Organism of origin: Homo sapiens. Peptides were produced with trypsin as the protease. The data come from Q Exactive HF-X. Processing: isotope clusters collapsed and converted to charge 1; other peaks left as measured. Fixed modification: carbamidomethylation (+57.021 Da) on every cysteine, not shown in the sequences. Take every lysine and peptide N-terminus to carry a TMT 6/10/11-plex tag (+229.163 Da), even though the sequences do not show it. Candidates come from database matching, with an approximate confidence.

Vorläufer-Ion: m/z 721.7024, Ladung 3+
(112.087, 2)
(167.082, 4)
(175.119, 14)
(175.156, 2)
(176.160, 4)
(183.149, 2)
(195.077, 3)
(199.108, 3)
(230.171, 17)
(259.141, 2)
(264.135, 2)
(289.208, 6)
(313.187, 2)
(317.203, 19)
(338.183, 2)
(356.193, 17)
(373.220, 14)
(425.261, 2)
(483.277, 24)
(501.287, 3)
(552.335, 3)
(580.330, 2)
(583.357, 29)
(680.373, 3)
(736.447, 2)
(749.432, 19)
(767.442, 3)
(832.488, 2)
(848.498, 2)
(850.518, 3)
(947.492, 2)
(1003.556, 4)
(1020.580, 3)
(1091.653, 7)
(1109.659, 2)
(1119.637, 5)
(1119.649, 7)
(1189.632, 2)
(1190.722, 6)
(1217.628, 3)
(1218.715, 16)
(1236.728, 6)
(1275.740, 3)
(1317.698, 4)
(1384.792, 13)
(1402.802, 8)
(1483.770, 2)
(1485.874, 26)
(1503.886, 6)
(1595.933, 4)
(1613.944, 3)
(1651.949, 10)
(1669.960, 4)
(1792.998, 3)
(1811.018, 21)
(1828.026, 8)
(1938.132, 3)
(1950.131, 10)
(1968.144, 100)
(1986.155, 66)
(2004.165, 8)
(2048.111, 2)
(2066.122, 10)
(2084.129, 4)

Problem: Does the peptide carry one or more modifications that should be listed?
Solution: Yes. Modification(s): phosphorylation on S3 and phosphorylation on S12.

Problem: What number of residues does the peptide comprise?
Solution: Peptide length = 17 residues.

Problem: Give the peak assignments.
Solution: 175.119 [y1]; 373.220 [y3]; 583.357 [y5]; 317.203 [b1]; 947.492 [b6]; 1217.628 [b9]; 259.141 [y2-NH3]; 356.193 [y3-NH3]; 749.432 [y7-H3PO4]; 848.498 [y8-H3PO4]; 483.277 [b3-H3PO4]; 580.330 [b4-H3PO4]; 425.261 [b6-H3PO4++]; 1020.580 [b8-H3PO4]; 1119.649 [b9-H3PO4]; 1218.715 [b10-H3PO4]; 289.208 [a1]; 1189.632 [a9]; 313.187 [int NVV]; 112.087 [imm(R-NH3)]; 230.171 [tag ion]

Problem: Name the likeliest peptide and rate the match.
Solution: SPS(ph)PLRGNVVPS(ph)PLPTR - 98%

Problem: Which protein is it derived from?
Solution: Calcium-regulated heat-stable protein 1 (CARHSP1, Q9Y2V2), residues 30 to 46.

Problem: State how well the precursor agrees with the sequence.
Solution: The calculated value is m/z 721.7024, and the resulting error is 0.0 ppm.

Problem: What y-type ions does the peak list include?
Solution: y1, y3 and y5.

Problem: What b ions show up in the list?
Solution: b1, b6 and b9.